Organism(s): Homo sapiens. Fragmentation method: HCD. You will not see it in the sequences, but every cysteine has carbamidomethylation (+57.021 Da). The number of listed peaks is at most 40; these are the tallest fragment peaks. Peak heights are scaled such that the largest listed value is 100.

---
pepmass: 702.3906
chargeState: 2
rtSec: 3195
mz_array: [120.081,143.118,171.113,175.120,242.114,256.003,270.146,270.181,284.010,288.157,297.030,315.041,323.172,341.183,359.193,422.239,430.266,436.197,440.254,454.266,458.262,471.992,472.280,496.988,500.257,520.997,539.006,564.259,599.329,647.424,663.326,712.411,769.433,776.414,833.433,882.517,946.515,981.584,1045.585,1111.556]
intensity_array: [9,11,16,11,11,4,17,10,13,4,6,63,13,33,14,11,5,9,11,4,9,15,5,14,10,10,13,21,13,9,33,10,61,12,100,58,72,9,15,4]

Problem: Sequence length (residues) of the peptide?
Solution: Its length is 13 residues.

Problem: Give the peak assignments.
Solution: 143.118 = a2, 171.113 = b2, 175.120 = y1, 270.146 = internal STV-H2O, 270.181 = internal VLG, 288.157 = internal STV, 341.183 = b4-H2O, 359.193 = b4, 430.266 = a5, 436.197 = y3, 440.254 = b5-H2O, 458.262 = b5, 500.257 = y4-CH4SO, 564.259 = y4, 599.329 = y5-CH4SO, 663.326 = y5, 712.411 = y6-CH4SO, 769.433 = y7-CH4SO, 776.414 = y6, 833.433 = y7, 882.517 = y8-CH4SO, 946.515 = y8, 981.584 = y9-CH4SO, 1045.585 = y9

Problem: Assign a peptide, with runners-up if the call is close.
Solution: VASTVLGLVQNM(ox)R (prob. 0.99)

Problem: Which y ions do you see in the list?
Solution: y1, y3, y4, y5, y6, y7, y8 and y9.

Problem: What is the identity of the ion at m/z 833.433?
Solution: The peak at m/z 833.433 comes from y7, that is, the last 7 residues (GLVQNMR), charge 1+.

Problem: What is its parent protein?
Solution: Two pore channel protein 2 (TPCN2, Q8NHX9), residues 568 to 580.